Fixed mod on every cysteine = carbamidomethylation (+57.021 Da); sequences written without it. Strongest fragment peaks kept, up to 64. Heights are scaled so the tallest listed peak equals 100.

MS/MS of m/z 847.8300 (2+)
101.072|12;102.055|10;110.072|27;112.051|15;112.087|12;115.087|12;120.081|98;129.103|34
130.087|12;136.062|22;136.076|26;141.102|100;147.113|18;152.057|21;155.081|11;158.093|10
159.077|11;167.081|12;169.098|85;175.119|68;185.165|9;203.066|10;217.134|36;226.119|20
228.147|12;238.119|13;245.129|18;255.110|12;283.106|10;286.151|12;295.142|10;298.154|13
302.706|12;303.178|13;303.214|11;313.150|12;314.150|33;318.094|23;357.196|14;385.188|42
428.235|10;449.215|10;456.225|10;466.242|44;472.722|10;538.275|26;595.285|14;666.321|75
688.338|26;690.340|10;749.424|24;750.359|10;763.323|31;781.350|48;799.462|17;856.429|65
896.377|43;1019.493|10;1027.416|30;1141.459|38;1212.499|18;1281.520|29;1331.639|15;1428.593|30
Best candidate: APFS(+79.97)ANMDDAEYQR [0.99]
Modified residues: phosphorylation on S4
Matched intensity: 59%
Bond coverage: 11 of 13
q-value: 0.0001
Observed mass: 1693.645 Da
Assignments:
  101.072 immonium Q
  102.055 immonium E
  112.087 immonium R-NH3
  120.081 immonium F
  136.076 immonium Y
  141.102 a2
  158.093 y1-NH3
  169.098 b2
  175.119 y1
  217.134 int. PF-CO
  245.129 int. PF
  286.151 y2-NH3
  298.154 b3-H2O
  303.178 y2
  385.188 b4-H3PO4
  449.215 y3-NH3
  456.225 b5-H3PO4
  466.242 y3
  595.285 y4
  666.321 y5
  781.350 y6
  896.377 y7
  1027.416 y8
  1141.459 y9
  1212.499 y10
  1281.520 y11-H3PO4
  1428.593 y12-H3PO4

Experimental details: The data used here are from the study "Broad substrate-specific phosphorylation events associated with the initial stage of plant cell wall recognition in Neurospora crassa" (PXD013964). The origin of the sample is Neurospora crassa. The sample: strain: FGSC 2489; genotype: wild type; medium: Vogel's salts, pre-grown on 2% sucrose; treatment: D-galacturonic acid + L-rhamnose; dose: 1 mM each; time: 2 minute; extract: IMAC phosphopeptide enrichment. The peptides come from proteins digested with trypsin. Source instrument: Q Exactive.